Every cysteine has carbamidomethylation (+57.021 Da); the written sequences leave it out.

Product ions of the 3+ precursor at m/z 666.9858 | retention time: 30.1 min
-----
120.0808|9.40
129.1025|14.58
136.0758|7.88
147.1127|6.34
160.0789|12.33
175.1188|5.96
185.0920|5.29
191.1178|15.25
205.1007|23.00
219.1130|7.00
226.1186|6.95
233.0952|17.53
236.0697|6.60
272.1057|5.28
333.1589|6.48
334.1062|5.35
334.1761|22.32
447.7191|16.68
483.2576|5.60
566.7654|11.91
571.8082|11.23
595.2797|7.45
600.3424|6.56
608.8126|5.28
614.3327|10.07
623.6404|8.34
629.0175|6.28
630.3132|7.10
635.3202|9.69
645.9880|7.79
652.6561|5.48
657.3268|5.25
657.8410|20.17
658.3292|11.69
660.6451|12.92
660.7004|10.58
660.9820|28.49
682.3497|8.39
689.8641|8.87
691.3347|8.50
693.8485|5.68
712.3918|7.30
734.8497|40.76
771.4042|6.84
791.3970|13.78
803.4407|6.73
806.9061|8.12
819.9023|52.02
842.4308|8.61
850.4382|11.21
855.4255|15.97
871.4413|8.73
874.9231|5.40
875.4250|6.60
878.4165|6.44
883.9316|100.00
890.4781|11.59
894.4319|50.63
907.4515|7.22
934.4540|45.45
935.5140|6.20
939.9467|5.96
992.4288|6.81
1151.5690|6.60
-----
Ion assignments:
ion	m/z
y1-18	129.1025
immonium Y	136.0758
y1	147.1127
a2	205.1007
b2	233.0952
b3-18	272.1057
y7(2+)	447.7191
p-18(3+)	660.9820
y5	682.3497
y12(2+)	691.3347
y13(2+)	734.8497
y14(2+)	791.3970
y15(2+)	819.9023
y16(2+)	855.4255
y17-18(2+)	874.9231
y17-17(2+)	875.4250
y17(2+)	883.9316
y7	894.4319
y18(2+)	934.4540
b11	992.4288
y10	1151.5690
Leading candidate: MTGAGISTESGIPDYRSEK (99%)
Chemical formula: C83H135N23O32S
Calculated monoisotopic mass: 1997.9364 Da
Order not fixed by the main ion series: T8-E9, S10-G11, P13-D14, Y15-E18

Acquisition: The sample: run type: standard. Fragmentation was done with HCD. Material: synthetic peptides.